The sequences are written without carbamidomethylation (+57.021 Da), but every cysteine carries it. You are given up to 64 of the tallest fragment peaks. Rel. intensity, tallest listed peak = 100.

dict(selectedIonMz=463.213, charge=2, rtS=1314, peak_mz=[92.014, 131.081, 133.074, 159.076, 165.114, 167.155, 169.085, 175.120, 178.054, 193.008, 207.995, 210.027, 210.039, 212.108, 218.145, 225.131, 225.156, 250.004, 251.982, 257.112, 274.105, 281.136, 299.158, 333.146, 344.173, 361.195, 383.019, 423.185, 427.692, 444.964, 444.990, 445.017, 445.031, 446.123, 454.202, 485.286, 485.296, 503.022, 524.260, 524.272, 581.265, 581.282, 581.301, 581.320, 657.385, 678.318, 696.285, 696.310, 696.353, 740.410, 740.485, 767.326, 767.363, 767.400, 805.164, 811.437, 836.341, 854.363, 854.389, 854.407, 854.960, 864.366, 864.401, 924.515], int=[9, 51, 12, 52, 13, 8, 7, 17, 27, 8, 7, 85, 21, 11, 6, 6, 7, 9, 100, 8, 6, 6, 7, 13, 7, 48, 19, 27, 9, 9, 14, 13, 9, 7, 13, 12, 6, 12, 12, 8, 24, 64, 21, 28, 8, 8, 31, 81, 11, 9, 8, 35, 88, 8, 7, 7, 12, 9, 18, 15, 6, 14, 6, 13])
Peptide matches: {"ASADGYWR": "near certain"}
Modifications: none
Calculated mass: 924.4090 Da
Backbone bonds with an ion: 7 of 7
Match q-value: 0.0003
Order not shown by the fragments: none
Identified fragments:
m/z 696.310: y(5)
m/z 581.282: y(4)
m/z 159.076: b(2)
m/z 131.081: a(2)
m/z 361.195: y(2)
m/z 175.120: y(1)
m/z 454.202: p-H2O++
m/z 524.260: y(3)
m/z 427.692: y(7)++
m/z 344.173: y(2)-NH3
m/z 274.105: int. SAD

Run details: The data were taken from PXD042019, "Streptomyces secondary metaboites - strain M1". The sample material stems from Streptomyces globisporus. A Streptomyces globisporus isolate (strain M1) from the rhizosphere of a traditional medicinal plant was characterised as a source of antimicrobial secondary metabolites. Its intracellular proteome from mycelium of a three-day broth culture was profiled by a single label-free shotgun proteomics run. Sample conditions: strain: M1 (rhizosphere isolate); material: mycelium (intracellular proteins); time: 3 days; extract: tryptic/Lys-C peptides of TCA-precipitated protein. Proteolytic enzyme: trypsin. Which instrument? TripleTOF 5600.